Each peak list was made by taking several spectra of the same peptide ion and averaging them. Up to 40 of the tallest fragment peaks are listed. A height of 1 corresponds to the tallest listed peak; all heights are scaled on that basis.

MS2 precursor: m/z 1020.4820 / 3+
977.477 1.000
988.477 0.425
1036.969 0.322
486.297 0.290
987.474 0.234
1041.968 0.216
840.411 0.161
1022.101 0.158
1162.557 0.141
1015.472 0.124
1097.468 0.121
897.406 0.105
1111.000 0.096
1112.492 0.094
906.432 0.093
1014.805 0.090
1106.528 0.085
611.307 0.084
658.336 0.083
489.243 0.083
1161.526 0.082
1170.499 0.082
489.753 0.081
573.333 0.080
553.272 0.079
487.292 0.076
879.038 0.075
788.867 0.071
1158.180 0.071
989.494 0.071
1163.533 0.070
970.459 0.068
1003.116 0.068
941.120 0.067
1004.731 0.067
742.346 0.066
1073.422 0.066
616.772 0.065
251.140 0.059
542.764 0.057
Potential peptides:
1) HLSSSVQTFPNSFSGFSSGQPC[+57.0215]FSPLTR (probable)
Modifications: carbamidomethylation on C22
Molecular formula: C135H199N37O43S
Calculated monoisotopic mass: 3058.4243 Da
Bond coverage: 11 of 27
Stretches of unproven order: H1-V6, Q7-T8, N11-G15, F16-S18, P21-C22, P25-R28
Fragment annotation: 486.297 -> y4; 573.333 -> y5; 977.477 -> y8; 489.243 -> y8 2+; 553.272 -> y9 2+; 1162.557 -> y10; 742.346 -> y13 2+; 1036.969 -> y19 2+; 611.307 -> b6; 840.411 -> b8; 987.474 -> b9; 542.764 -> b10 2+; 788.867 -> b15 2+; 1041.968 -> b20 2+; 1170.499 -> b22 2+; 970.459 -> b9-NH3; 897.406 -> b17-NH3 2+; 1014.805 -> prec-NH3 3+; 487.292 -> y4 isotope; 489.753 -> y8 2+ isotope

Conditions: The sample material stems from Zea mays. Fragmentation was carried out by CID.